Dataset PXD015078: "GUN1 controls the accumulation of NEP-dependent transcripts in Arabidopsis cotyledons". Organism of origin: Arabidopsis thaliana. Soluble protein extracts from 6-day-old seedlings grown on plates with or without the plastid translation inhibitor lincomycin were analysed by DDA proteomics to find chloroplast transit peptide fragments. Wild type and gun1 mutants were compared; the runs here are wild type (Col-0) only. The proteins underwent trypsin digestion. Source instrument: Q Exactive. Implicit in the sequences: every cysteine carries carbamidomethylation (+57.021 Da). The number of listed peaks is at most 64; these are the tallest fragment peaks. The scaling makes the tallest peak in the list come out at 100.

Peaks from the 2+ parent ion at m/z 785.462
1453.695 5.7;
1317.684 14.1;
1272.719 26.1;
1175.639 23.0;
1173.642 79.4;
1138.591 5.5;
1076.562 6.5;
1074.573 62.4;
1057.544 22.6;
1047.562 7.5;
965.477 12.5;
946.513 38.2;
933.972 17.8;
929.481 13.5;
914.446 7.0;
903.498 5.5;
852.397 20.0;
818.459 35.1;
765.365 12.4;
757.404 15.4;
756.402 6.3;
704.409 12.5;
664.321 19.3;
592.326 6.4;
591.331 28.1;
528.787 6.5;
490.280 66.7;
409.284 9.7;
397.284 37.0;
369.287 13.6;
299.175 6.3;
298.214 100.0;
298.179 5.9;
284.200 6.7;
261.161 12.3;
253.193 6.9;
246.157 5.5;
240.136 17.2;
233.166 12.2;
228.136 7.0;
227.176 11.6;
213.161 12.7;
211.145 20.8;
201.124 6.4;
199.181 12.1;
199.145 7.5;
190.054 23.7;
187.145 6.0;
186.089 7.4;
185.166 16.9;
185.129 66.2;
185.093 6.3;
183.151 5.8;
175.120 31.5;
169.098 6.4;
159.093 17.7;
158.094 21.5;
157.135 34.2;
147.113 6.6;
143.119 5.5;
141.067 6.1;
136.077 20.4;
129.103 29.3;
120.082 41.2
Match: AILVVQQNLTPFAR
ID confidence: 99%
Other candidates: none in contention
Molecular formula: C72H120N20O19
Calculated monoisotopic mass: 1568.9039 Da
Intensity explained: 65%
Bond coverage: 11 of 13
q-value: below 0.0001
Neutral mass: 1568.909 Da
Order not shown by the fragments: A1-I2, P11-F12
Peak annotations: 298.21 [b3+], 1173.64 [y10+], 490.28 [y4+], 185.13 [b2+], 1074.57 [y9+], 120.08 [immonium F], 946.51 [y8+], 397.28 [b4+], 818.46 [y7+], 157.14 [a2+], 175.12 [y1+], 591.33 [y5+], 1272.72 [y11+], 1057.54 [y9-NH3+], 158.09 [y1-NH3+], 185.17 [int(LV-CO)], 369.29 [a4+], 929.48 [y8-NH3+], 213.16 [int(LV)], 704.41 [y6+], 199.18 [int(IL-CO)], 227.18 [int(IL)], 199.15 [int(VV)], 228.14 [int(VQ)], 528.79 [y9-H2O++], 246.16 [y2+]